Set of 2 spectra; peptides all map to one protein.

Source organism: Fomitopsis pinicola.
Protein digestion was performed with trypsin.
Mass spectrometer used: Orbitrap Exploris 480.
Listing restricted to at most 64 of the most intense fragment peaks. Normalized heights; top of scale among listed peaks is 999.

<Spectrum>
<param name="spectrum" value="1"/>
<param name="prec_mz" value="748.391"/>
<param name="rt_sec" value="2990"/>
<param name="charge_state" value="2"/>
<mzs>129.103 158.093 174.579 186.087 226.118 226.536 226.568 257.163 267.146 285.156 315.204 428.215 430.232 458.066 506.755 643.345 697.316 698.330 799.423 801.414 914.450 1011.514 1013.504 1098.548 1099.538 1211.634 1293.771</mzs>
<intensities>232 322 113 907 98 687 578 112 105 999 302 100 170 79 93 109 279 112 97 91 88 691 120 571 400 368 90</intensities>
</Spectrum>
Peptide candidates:
1. NAVLSPDGVNVDPAK (almost certain, 99%)
Fragment annotation:
| m/z | ion |
|---|---|
| 315.204 | y3 |
| 430.232 | y4 |
| 643.345 | y6 |
| 914.450 | y9 |
| 1011.514 | y10 |
| 1098.548 | y11 |
| 1211.634 | y12 |
| 186.087 | b2 |
| 285.156 | b3 |
| 129.103 | y1-H2O |
| 267.146 | b3-H2O |
| 158.093 | a2 |
| 257.163 | a3 |
| 428.215 | internal VNVD |

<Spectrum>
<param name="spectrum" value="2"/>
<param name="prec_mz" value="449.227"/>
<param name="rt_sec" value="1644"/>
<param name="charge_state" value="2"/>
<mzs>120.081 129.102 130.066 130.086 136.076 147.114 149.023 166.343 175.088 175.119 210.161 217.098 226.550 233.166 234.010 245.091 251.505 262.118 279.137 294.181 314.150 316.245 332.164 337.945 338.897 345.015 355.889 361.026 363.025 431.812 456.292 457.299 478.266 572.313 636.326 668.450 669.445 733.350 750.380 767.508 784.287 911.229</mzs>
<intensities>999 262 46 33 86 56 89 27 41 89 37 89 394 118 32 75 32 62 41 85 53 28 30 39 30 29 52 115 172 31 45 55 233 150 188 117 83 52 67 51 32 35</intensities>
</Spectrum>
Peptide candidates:
1. FNSAPSFK (almost certain, 99%)
Fragment annotation:
| m/z | ion |
|---|---|
| 147.114 | y1 |
| 294.181 | y2 |
| 478.266 | y4 |
| 636.326 | y6 |
| 750.380 | y7 |
| 262.118 | b2 |
| 129.102 | y1-H2O |
| 130.086 | y1-NH3 |
| 733.350 | y7-NH3 |
| 245.091 | b2-NH3 |
| 120.081 | immonium F |

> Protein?
Flavin reductase like domain-containing protein (FOMPIDRAFT_38483, S8FTC5, Fomitopsis schrenkii).

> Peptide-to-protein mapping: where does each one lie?
FNSAPSFK (26-33), NAVLSPDGVNVDPAK (233-247).

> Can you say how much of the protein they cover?
Residues covered: 23; residues in the protein: 292; coverage: 8%.